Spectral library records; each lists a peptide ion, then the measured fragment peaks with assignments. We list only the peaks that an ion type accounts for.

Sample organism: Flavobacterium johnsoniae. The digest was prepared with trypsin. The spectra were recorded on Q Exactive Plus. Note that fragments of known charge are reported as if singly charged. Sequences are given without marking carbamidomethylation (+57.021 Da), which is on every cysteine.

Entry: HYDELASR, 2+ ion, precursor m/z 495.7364
86.0973	27	L/I immonium
102.0556	4	E immonium
110.0718	100	H immonium
136.0757	3	Y immonium
175.1192	6	y1
273.1346	21	a2
301.1298	12	b2
446.2762	8	y4
575.3152	11	y5
690.3406	33	y6
853.4059	50	y7
990.4604	54	p
How sure: secure, 99%

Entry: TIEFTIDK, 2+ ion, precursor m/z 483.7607
74.0607	16	a1
84.0449	13	E-H2O immonium
84.0811	26	K-NH3 immonium
86.0969	75	L/I immonium
120.0808	39	F immonium
129.1021	18	y1-H2O
130.0865	11	y1-NH3
147.1127	16	y1
187.1440	100	a2
215.1385	19	b2
262.1389	12	y2
375.2241	10	y3
476.2744	7	y4
623.3405	13	y5
752.3779	35	y6
How sure: secure, 99%

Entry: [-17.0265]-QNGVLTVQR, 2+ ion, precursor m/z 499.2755
72.0815	37	V immonium
74.0606	6	T immonium
84.0446	4	a1
86.0968	100	L/I immonium
87.0556	4	N immonium
101.0708	6	Q immonium
175.1185	15	y1
187.1441	21	int. LT-CO
197.1289	4	int. LT-H2O
209.0551	6	b2-NH3
215.1398	6	int. LT
226.0815	14	b2
283.1029	16	b3
354.1748	11	a4
382.1725	12	b4
503.2910	31	y4
616.3773	39	y5
772.4685	5	y7
How sure: secure, 99%

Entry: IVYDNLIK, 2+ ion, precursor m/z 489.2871
72.0814	18	V immonium
84.0812	5	K-NH3 immonium
86.0968	100	L/I immonium
87.0557	3	N immonium
129.1022	5	y1-H2O
130.0859	2	y1-NH3
136.0753	9	Y immonium
147.1126	6	y1
185.1645	62	a2
200.1392	2	int. NL-CO
213.1592	13	b2
228.1335	3	int. NL
260.1964	7	y2
341.2168	2	int. NLI
343.1600	5	int. DNL
373.2795	2	y3
393.1400	16	int. YDN
487.3227	10	y4
506.2233	16	int. YDNL
602.3544	5	y5
605.2895	2	b5
765.4125	56	y6
864.4791	16	y7
How sure: secure, 99%

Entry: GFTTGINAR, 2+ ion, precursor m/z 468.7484
74.0607	19	T immonium
86.0969	100	L/I immonium
120.0809	81	F immonium
175.1185	20	y1
177.1022	79	a2
205.0968	23	b2
357.6973	10	y7-H2O 2+
360.1979	17	y3
431.2310	9	y8-H2O 2+
473.2823	19	y4
530.3036	56	y5
631.3492	41	y6
732.3971	37	y7
How sure: secure, 99%